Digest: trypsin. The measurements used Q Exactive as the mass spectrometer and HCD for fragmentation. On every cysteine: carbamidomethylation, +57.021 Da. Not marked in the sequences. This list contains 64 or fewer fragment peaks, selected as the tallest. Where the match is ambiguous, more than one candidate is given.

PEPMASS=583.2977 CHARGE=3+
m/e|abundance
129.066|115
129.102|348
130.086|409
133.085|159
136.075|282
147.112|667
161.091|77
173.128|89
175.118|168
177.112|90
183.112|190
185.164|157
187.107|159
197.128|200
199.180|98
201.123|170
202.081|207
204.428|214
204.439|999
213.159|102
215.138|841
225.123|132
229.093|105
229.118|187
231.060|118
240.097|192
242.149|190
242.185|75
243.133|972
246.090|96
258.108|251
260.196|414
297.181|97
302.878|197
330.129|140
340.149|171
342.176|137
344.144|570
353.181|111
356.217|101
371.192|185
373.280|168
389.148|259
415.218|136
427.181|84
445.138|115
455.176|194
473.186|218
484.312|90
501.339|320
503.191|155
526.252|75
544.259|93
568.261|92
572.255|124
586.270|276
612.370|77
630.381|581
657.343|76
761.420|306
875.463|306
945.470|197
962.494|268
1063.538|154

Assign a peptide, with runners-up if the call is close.
LELDDVTSNMEQIIK
Estimated confidence: very strong

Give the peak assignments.
ion	m/z
b2	243.133
a2	215.138
y1	147.112
y5	630.381
LDD internal	344.144
y2	260.196
y1-NH3	130.086
y1-H2O	129.102
y4	501.339
y6	761.420
y7	875.463
b5	586.270
y8	962.494
MEQ internal	389.148
EQ internal	258.108
ELDD internal	473.186
SN internal	202.081
y8-NH3	945.470
EQ-H2O internal	240.097
QI internal	242.149
VT-H2O internal	183.112
LD internal	229.118
EQI internal	371.192
VT internal	201.123
y3	373.280
NMEQ internal	503.191
y9	1063.538
DDV internal	330.129
b2-H2O	225.123
DD internal	231.060
EQI-H2O internal	353.181
b3	356.217
NM internal	246.090
b5-H2O	568.261
y4-NH3	484.312
VT-CO internal	173.128
y5-H2O	612.370
y2-H2O	242.185

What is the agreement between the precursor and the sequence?
The m/z should be 583.2976 in theory, so the error is +0.2 ppm.

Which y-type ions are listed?
y1, y2, y3, y4, y5, y6, y7, y8 and y9.

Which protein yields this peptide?
Myosin-6 (Myh6, Q02566), residues 1228 to 1242 (not unique: other genes encoding it, 1).